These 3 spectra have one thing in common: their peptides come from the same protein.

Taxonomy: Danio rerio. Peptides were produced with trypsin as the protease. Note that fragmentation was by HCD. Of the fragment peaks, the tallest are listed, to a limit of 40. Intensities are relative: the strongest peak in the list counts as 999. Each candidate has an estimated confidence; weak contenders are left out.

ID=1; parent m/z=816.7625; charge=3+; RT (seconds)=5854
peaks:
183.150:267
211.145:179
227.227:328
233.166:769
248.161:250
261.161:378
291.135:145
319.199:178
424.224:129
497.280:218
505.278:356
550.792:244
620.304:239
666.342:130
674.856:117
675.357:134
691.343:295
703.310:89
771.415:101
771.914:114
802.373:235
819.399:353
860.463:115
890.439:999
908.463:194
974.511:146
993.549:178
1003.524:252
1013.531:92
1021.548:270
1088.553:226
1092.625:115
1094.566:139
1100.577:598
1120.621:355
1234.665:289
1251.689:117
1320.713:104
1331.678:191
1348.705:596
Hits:
* FLYVDRNLVNNPLAQADWATK | confident, 99%
Annotated peaks: y2 (248.161); y3 (319.199); y4 (505.278); y5 (620.304); y6 (691.343); y7 (819.399); y8 (890.439); y9 (1003.524); y10 (1100.577); y10^2 (550.792); y19^2 (1094.566); b2 (261.161); b3 (424.224); b7 (908.463); b8 (1021.548); b9 (1120.621); b10 (1234.665); b11 (1348.705); b11^2 (674.856); y7-NH3 (802.373); b11-NH3 (1331.678); b11-NH3^2 (666.342); b13-NH3^2 (771.415); a2 (233.166); a8 (993.549); a9 (1092.625); a11 (1320.713); int. PL-CO (183.150); int. PL (211.145); b11^2 13C (675.357); b13-NH3^2 13C (771.914)

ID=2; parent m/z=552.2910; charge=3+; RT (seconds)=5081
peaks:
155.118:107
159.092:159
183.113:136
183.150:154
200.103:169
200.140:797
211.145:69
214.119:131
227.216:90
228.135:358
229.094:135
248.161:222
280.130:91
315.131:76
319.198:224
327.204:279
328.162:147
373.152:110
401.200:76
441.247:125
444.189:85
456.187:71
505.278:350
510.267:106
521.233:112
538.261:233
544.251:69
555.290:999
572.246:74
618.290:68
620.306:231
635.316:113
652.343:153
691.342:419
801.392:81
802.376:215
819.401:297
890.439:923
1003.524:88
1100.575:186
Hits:
* NLVNNPLAQADWATK | confident, 99%
Annotated peaks: y2 (248.161); y3 (319.198); y4 (505.278); y5 (620.306); y6 (691.342); y7 (819.401); y8 (890.439); y9 (1003.524); y10 (1100.575); b2 (228.135); b3 (327.204); b4 (441.247); b5 (555.290); b6 (652.343); y7-H2O (801.392); y7-NH3 (802.376); y7-H2O^2 (401.200); b5-NH3 (538.261); b6-NH3 (635.316); a2 (200.140); int. PL-CO (183.150); int. AQ (200.103); int. PL (211.145); int. VN (214.119); int. NN (229.094); int. QAD (315.131); int. VNN (328.162); int. ADW (373.152); int. ADWA (444.189); imm W (159.092)

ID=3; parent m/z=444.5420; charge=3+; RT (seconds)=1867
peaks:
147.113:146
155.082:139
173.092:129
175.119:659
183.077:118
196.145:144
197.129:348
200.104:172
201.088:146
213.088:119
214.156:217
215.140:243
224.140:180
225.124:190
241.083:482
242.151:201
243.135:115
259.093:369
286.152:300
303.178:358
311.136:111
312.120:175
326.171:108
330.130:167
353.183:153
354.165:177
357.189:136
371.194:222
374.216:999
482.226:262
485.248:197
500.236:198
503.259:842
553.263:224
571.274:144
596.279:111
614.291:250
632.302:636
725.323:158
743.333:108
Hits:
* QLEEAEEEAQR | confident, 99%
Annotated peaks: y1 (175.119); y2 (303.178); y3 (374.216); y4 (503.259); y5 (632.302); b2 (242.151); b3 (371.194); b4 (500.236); b5 (571.274); y2-NH3 (286.152); y3-NH3 (357.189); y4-H2O (485.248); y5-H2O (614.291); y6-H2O (743.333); b2-H2O (224.140); b2-NH3 (225.124); b3-H2O (353.183); b3-NH3 (354.165); b4-H2O (482.226); b5-H2O (553.263); a2 (214.156); int. EA-CO (173.092); int. EA-H2O (183.077); int. AQ (200.104); int. EA (201.088); int. LE-CO (215.140); int. EE-H2O (241.083); int. LE (243.135); int. EE (259.093); int. EEA-H2O (312.120); int. EEA (330.130)

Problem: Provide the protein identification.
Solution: Myosin-9 isoform X1 (myh9b, A0AC58J082).